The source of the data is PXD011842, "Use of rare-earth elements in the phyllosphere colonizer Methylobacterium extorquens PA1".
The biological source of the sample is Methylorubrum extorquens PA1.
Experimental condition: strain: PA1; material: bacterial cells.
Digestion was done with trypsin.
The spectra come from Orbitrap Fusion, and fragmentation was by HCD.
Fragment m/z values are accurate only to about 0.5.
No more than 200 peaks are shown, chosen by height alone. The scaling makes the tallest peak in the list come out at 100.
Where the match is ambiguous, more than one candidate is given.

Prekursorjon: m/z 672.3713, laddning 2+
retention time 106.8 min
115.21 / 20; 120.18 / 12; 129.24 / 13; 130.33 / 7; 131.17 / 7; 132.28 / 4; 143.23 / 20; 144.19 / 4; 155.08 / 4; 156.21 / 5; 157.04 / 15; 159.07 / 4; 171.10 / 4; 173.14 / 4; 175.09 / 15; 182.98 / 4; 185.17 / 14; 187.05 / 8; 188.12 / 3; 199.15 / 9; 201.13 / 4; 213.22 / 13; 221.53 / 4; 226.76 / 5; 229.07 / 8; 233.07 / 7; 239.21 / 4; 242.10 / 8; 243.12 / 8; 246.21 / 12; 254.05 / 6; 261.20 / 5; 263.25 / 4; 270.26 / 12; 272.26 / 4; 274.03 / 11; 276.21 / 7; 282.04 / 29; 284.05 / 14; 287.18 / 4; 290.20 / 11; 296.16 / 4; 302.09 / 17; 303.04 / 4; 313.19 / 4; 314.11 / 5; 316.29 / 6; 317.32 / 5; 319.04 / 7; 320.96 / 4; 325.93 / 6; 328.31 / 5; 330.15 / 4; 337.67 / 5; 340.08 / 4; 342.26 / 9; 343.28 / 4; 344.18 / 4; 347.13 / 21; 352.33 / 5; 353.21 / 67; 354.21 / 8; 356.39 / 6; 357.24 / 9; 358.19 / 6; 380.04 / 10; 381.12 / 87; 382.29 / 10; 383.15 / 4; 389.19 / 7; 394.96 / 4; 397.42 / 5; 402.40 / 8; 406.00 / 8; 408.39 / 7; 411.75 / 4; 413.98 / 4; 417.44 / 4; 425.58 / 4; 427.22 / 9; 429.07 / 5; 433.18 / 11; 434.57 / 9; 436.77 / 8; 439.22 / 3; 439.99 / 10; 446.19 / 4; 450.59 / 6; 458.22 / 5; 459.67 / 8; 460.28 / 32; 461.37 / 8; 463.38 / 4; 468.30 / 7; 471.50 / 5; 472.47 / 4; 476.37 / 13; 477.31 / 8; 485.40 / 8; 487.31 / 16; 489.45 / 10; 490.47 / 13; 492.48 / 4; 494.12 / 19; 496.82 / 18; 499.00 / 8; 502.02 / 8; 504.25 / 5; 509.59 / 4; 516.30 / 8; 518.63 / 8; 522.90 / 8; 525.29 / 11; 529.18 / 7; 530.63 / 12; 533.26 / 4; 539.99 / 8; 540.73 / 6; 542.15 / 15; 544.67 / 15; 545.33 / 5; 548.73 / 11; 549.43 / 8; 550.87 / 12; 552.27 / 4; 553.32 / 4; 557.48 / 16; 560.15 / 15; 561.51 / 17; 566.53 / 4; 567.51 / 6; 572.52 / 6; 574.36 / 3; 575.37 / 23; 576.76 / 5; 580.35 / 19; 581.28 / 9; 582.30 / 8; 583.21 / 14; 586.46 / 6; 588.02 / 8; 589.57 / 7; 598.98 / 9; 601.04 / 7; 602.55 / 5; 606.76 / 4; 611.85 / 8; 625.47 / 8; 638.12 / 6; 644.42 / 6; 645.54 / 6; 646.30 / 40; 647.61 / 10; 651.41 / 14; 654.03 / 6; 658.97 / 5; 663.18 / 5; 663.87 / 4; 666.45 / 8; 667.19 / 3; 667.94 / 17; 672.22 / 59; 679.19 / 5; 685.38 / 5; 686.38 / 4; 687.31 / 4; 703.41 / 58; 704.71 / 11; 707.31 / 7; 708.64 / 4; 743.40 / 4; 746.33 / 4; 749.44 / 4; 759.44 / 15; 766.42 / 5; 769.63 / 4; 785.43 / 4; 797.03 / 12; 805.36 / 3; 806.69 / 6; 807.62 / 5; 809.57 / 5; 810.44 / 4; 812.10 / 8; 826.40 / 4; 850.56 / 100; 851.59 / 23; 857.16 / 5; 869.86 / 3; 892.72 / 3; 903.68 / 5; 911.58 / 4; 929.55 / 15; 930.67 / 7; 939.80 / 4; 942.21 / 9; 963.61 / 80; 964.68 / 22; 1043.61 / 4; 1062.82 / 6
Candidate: [-17.0265]-QVAVLFQDITAR
Probability correct: 99%
Elemental formula: C61H98N16O18
Theoretical neutral mass: 1342.7245 Da
Backbone bonds with an ion: 9 of 11
Precursor neutral mass: 1342.728 Da
Order taken from the database: Q1-A3
Fragment ions: 175.09 -> y1+, 246.21 -> y2+, 347.13 -> y3+, 460.28 -> y4+, 575.37 -> y5+, 703.41 -> y6+, 850.56 -> y7+, 963.61 -> y8+, 282.04 -> b3+, 381.12 -> b4+, 494.12 -> b5+, 157.04 -> y1-H2O+, 476.37 -> b5-H2O+, 353.21 -> a4+, 120.18 -> imm F, 382.29 -> b4+ isotope, 461.37 -> y4+ isotope, 851.59 -> y7+ isotope, 964.68 -> y8+ isotope